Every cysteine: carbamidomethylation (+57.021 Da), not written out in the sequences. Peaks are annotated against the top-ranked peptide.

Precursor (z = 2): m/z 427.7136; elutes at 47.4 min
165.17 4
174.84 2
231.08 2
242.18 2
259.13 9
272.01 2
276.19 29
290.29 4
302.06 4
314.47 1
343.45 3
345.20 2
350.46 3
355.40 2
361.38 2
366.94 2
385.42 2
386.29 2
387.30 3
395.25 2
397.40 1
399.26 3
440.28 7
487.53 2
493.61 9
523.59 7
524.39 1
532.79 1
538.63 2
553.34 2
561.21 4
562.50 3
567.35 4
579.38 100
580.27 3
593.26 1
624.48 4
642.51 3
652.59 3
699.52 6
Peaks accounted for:
- 579.38: y5
- 290.29: y5(2+)
- 259.13: b2-NH3
- 276.19: b2 or y2
- 580.27: y5 iso1
Top candidate: M[+15.9949]QFVGTR [likely]

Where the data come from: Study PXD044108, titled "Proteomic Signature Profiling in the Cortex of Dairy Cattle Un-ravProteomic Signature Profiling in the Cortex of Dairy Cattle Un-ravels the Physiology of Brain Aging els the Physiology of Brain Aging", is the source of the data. The sample material stems from Bos taurus. The sample: material: brain cortex; health: healthy; treatment: adult (7-12 years). Protein cleavage by trypsin. Acquisition details: instrument LTQ Orbitrap, fragmentation CID. The fragment scans are low resolution (about ±0.5 m/z).